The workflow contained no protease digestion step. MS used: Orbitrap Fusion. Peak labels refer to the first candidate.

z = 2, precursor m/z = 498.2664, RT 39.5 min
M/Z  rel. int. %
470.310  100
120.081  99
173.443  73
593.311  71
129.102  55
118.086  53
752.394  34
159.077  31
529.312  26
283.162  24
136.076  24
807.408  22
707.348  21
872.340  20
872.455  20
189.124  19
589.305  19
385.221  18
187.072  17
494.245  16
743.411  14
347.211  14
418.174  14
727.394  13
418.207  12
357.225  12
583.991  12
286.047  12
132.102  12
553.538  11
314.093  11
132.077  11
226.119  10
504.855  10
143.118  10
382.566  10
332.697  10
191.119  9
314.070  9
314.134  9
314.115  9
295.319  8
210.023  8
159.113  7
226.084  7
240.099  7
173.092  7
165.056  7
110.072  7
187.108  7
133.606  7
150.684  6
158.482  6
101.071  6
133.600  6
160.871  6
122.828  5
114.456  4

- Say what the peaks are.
  y1+ = 118.086 | y2+ = 189.124 | b3+ = 347.211 | b4+ = 494.245 | b5+ = 593.311 | b7+ = 807.408 | b5-CH4SO+ = 529.312 | b7-CH4SO+ = 743.411 | a2+ = 191.119 | imm F = 120.081

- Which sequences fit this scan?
  FAKM[+15.9949]VVDAV
How sure: confident
Close rivals: n/a

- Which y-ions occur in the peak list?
  y1 and y2.

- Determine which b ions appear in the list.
  b3, b4, b5 and b7.

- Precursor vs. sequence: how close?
  From the calculated m/z, 498.2652, an error of +2.5 ppm follows.